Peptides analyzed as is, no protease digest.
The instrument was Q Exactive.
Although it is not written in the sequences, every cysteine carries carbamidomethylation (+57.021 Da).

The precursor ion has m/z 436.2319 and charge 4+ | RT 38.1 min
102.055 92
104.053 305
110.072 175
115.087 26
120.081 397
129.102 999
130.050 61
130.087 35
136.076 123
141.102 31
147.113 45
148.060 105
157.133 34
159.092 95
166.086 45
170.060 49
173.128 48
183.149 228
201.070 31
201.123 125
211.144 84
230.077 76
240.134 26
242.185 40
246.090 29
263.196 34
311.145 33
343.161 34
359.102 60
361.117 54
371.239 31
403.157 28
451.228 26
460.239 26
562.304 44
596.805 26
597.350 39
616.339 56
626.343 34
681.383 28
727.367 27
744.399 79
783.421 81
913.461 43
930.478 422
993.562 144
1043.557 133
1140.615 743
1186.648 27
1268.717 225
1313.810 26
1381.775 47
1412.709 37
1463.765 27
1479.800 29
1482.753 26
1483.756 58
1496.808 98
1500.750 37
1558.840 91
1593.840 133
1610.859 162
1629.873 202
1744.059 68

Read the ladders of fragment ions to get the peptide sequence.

For precursor m/z 436.2319 and charge 4+: neutral mass 1740.898 Da.

We read the y series from the C-terminus, starting from water plus a proton (19.018):
y1 148.060: +129.042 = E
y(n) 460.239: +312.179 = residues not identified by this step
y(n) 616.339: +156.100 = R
y(n) 744.399: +128.060 = Q
y(n) 930.478: +186.079 = W
y(n) 1043.557: +113.079 = L/I
y(n) 1140.615: +97.058 = P
y(n) 1268.717: +128.102 = K
y(n) 1610.859: +342.142 = residues not identified by this step
Remaining mass between the last y ion and MH+: 131.05 = M

Stepping through the b ions from the N-terminus, beginning from a proton (1.007):
b2 246.090: +245.083 = perhaps M + N (order unknown)
b3 361.117: +115.027 = D

b 246.090 plus y 1610.859 differs from the neutral mass plus two protons by 114.04 = N
b 361.117 plus y 1268.717 differs from the neutral mass plus two protons by 113.08 = L/I

These steps get as far as MNDLKPLWQR(312.179 Da)E, leaving the gaps open. L stands for leucine or isoleucine, which have the same mass.

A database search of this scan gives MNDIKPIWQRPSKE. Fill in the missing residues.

The gap of 312.179 is PSK, calculated 312.180.
The whole peptide comes to 1740.898 Da, against 1740.898 measured.

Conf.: 0.99
Interpreted peaks: Imm-E (102.055), Imm-M (104.053), y1-H2O (130.050), y1 (148.060), Imm-W (159.092), internal-PI-CO (183.149), internal-PI (211.144), internal-ND (230.077), internal-IK (242.185), b2 (246.090), internal-NDI (343.161), b3 (361.117), y4 (460.239), y5 (616.339), y10-NH3++ (626.343), internal-PIWQR (681.383), y6-NH3 (727.367), y6 (744.399), y7 (930.478), y8 (1043.557), y9 (1140.615), y10 (1268.717), y12-NH3 (1479.800), y12 (1496.808), y13-NH3 (1593.840), y13 (1610.859)